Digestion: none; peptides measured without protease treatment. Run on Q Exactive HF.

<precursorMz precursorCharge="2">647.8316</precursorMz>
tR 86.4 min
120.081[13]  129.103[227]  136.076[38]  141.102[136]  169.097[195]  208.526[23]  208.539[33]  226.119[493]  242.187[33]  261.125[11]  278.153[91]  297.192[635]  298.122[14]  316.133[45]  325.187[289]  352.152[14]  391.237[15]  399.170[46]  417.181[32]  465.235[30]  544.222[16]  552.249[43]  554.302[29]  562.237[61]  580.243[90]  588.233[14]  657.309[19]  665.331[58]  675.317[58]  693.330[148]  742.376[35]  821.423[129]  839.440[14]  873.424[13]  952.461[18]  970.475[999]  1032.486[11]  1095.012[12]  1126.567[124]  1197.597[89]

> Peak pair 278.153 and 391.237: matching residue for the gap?
The difference is 113.084, which corresponds to leucine or isoleucine (L/I), residue mass 113.084.

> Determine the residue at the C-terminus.
Methionine, symbol M.

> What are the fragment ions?
mz,ion
136.076,imm. Y
141.102,a2
169.097,b2
226.119,b3
242.187,int(LK)
261.125,y2-NH3
278.153,y2
297.192,a4
298.122,int(PMS-H2O)
316.133,int(PMS)
325.187,b4
352.152,int(STY)
391.237,y3
417.181,int(PMST)
465.235,int(STYL)
554.302,y4
580.243,int(PMSTY)
693.330,int(PMSTYL)
742.376,y6
873.424,y7
952.461,y8-H2O
970.475,y8
1126.567,y10
1197.597,y11

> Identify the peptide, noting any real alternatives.
PAGVPMSTYLKM
Est. probability: 0.99
Alternative assignments: none close

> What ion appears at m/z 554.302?
The peak at m/z 554.302 is y4: the last 4 residues (YLKM), charge 1+.